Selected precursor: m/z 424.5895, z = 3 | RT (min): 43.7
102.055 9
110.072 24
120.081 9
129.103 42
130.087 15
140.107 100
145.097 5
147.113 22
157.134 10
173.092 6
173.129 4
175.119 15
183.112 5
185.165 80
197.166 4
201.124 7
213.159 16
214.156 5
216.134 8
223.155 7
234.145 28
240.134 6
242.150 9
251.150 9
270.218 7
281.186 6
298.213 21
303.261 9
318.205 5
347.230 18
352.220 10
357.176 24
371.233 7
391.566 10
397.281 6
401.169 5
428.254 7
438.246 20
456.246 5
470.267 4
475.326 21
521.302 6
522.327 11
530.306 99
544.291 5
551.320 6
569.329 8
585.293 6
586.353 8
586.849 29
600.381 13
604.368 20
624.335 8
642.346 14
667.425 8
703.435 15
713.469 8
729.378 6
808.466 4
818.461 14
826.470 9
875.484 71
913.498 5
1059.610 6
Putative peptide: VLK[Propionyl]GDVEKLSK
Assignment confidence: probable, 90%
Formula: C57H102N14O18 | Calculated monoisotopic mass: 1270.7497 Da | Error: -2.3 ppm | Intensity explained: 67% | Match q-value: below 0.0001 | Taxon: Homo sapiens | Precursor neutral mass: 1270.747 Da | Order not fixed by the main ion series: none
Assigned peaks:
mz,ion
147.113,y1 +K
234.145,y2 +S
347.230,y3 +L
475.326,y4 +K
604.368,y5 +E
703.435,y6 +V
352.220,y6++
818.461,y7 +D
875.484,y8 +G
438.246,y8++
1059.610,y9 +K[Propionyl]
530.306,y9++
586.849,y10++ +L
391.566,y10+++
213.159,b2 +VL
397.281,b3 +K[Propionyl]
569.329,b5 +GD
129.103,y1-H2O
130.087,y1-NH3
216.134,y2-H2O
586.353,y5-H2O
521.302,y9-H2O++
551.320,b5-H2O
185.165,a2
173.129,int. LS-CO
183.112,int. LS-H2O
201.124,int. LS
214.156,int. K[Propionyl]G-CO
242.150,int. K[Propionyl]G
270.218,int. LK[Propionyl]-CO
298.213,int. LK[Propionyl]
357.176,int. K[Propionyl]GD
401.169,int. GDVE
456.246,int. K[Propionyl]GDV
102.055,E immonium

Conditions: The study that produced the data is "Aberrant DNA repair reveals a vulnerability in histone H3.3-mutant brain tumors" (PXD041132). organism=Homo sapiens. The sample: strain: U2OS; material: cells (histone gel bands from total extract). Digestion of the proteins employed trypsin. The instrument in this experiment was Q Exactive HF; ions were fragmented by HCD.